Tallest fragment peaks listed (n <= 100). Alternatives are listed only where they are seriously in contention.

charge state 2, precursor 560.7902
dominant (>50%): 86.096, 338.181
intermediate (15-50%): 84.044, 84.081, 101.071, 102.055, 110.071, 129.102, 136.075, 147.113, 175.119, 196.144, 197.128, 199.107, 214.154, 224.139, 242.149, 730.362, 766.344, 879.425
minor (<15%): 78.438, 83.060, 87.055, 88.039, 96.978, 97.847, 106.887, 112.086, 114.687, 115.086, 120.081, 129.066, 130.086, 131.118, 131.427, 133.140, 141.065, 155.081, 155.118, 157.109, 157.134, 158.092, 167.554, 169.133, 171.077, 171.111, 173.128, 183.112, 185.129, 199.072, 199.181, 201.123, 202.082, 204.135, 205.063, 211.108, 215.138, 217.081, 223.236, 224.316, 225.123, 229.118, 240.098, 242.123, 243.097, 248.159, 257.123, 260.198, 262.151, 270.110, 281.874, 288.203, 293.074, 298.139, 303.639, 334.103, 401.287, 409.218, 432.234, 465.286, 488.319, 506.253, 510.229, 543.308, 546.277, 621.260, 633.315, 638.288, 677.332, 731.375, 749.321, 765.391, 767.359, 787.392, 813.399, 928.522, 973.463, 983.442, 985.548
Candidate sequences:
1. QLIQQGDYR | near certain
Formula: C48H77N15O16 | Calculated mass: 1119.5673 Da | Mass error: -1.3 ppm | Bonds covered: 6 of 8 | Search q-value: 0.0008 | Species: Homo sapiens | Neutral mass: 1119.566 Da | Residues the ladder does not order: Q1-L2, G6-D7
Annotated peaks: {"86.10": "immonium L/I", "338.18": "y2", "175.12": "y1", "214.15": "a2", "84.04": "immonium Q-NH3", "136.08": "immonium Y", "879.43": "y7", "242.15": "b2", "224.14": "b2-H2O", "766.34": "y6", "101.07": "a1", "638.29": "y5", "510.23": "y4", "749.32": "y6-NH3", "225.12": "b2-NH3", "765.39": "b7-H2O", "158.09": "y1-NH3", "621.26": "y5-NH3", "257.12": "int(QQ)", "465.29": "b4-H2O", "157.11": "y1-H2O", "112.09": "immonium R-NH3", "88.04": "immonium D"}

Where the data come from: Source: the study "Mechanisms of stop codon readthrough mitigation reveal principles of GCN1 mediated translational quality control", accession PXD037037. The study covers Caenorhabditis elegans and Homo sapiens. Peptides were produced with trypsin as the protease. Spectra from Q Exactive HF, fragmentation method HCD.